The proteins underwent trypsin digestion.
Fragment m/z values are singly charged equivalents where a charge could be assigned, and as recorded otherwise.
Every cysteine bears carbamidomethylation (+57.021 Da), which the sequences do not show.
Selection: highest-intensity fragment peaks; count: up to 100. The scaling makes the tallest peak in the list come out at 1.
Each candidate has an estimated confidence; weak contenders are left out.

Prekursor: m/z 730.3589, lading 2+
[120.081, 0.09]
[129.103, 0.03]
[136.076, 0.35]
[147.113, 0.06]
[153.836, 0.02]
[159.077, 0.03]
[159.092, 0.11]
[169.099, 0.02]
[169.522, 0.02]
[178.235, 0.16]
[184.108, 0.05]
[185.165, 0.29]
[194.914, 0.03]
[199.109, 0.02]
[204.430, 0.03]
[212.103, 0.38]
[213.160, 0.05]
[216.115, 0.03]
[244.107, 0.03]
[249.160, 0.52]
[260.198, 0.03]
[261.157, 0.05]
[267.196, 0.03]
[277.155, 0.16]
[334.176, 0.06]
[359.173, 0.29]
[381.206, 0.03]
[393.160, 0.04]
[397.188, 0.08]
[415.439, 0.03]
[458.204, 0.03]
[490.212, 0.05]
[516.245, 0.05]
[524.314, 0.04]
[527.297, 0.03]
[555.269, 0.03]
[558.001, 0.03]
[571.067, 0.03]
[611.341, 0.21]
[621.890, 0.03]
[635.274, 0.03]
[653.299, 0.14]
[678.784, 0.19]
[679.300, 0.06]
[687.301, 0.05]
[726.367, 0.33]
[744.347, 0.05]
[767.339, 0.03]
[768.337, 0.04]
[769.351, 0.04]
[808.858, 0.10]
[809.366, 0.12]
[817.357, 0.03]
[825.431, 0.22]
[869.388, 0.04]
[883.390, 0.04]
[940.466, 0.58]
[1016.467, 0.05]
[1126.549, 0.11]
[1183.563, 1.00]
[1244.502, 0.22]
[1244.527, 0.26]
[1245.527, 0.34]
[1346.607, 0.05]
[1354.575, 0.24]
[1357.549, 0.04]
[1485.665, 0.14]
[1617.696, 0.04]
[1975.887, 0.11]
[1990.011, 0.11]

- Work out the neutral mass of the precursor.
  The m/z less the proton mass (1.00728), all multiplied by 2, is 1458.703 Da.

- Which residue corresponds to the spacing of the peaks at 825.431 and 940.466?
  The distance between the peaks is 115.035, which fits the residue mass of aspartate (D), 115.027.

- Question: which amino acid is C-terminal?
  Residue: lysine (K).

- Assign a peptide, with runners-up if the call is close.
  LYGWDVN[Deamidated]STYIK
Reliability: 0.99

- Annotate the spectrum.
  147.113: y1
260.198: y2
524.314: y4
611.341: y5
726.367: y6
825.431: y7
940.466: y8
1126.549: y9
1183.563: y10
277.155: b2
334.176: b3
129.103: y1-H2O
555.269: y9-NH3++
249.160: a2
216.115: int(GW-CO)
244.107: int(GW)
458.204: int(GWDV)
136.076: imm. Y
159.092: imm. W

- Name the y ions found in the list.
  y1, y2, y4, y5, y6, y7, y8, y9 and y10.

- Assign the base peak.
  The identity of the m/z 1183.563 peak is y10: the last 10 residues (GWDVNSTYIK), charge 1+.

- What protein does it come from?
  Cytoplasmic aconitate hydratase (LOC113491646, A0A7E5V8A9, Trichoplusia ni), residues 637 to 648.